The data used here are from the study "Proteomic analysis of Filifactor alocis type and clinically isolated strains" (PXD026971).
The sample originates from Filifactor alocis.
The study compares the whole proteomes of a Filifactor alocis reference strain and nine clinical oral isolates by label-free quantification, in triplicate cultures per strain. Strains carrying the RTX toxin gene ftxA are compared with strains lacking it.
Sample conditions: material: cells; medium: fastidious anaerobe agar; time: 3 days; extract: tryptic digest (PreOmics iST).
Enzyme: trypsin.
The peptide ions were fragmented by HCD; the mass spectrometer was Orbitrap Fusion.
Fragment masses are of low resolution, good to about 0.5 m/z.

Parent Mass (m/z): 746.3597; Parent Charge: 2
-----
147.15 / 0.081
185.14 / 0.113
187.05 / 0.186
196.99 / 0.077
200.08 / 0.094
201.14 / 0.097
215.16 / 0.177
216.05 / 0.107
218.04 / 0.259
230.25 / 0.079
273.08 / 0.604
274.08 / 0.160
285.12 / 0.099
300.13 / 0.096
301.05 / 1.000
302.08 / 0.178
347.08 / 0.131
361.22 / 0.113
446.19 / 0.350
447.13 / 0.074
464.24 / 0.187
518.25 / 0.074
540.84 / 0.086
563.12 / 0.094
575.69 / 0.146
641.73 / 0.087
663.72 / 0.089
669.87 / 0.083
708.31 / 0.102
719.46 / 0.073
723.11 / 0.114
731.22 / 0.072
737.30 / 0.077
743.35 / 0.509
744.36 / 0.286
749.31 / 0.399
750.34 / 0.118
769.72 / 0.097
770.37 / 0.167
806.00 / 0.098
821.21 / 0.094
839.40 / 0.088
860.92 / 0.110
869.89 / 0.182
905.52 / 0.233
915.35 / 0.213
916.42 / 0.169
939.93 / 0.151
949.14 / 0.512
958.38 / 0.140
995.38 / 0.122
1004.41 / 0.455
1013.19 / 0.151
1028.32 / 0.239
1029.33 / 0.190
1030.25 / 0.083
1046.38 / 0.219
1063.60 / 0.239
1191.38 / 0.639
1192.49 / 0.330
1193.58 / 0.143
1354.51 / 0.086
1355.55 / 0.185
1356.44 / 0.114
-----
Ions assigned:
  147.15 y1
  218.04 y2
  347.08 y3
  446.19 y4
  743.35 y7
  915.35 y9
  1191.38 y11
  1354.51 y12
  301.05 b2
  464.24 b3
  749.31 b6
  1046.38 b9
  200.08 y2-18
  201.14 y2-17
  731.22 b6-18
  273.08 a2
  1028.32 y10 or b9-18
  737.30 precursor-18^2
  744.36 y7 M+1
  750.34 b6 M+1
  1192.49 y11 M+1
Top hit: HYYLGDPAEVEAK (confidence 99%)
Elemental formula: C68H98N16O22; Theoretical neutral mass: 1490.7042 Da; Matched intensity: 49%; Protein: 2,3-bisphosphoglycerate-dependent phosphoglycerate mutase (gpmA, D6GTZ2); Location: 226-238